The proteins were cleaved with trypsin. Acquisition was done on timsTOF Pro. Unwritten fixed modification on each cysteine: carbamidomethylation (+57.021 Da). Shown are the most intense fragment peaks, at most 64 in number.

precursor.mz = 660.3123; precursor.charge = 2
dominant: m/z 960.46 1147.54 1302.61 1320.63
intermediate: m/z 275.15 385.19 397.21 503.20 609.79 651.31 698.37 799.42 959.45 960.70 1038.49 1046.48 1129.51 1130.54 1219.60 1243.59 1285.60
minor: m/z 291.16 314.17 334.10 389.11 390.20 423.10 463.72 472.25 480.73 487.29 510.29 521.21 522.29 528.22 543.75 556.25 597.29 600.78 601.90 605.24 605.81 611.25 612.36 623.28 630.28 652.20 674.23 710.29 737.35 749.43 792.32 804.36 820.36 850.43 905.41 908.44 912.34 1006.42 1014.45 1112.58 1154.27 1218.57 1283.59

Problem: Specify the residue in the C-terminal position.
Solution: K, that is, lysine.

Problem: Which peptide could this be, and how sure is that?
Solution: TATSCTSTLSYK
Certainty: confident

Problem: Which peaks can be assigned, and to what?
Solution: 397.21: y3; 510.29: y4; 698.37: y6; 799.42: y7; 959.45: y8; 1046.48: y9; 1147.54: y10; 1218.57: y11; 609.79: y11²⁺; 1129.51: y10-H2O; 600.78: y11-H2O²⁺; 792.32: b8-H2O; 905.41: b9-H2O; 651.31: prec-H2O²⁺

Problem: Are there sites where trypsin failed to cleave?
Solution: No missed cleavages.

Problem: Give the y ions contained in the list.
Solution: y3, y4, y6, y7, y8, y9, y10 and y11.

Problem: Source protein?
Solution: Uncharacterized protein (L915_08515, W2GXD3), residues 1453 to 1464; it is shared, with other genes numbering 1.

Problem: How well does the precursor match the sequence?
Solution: Calculated m/z 660.3110 implies an error of +1.9 ppm.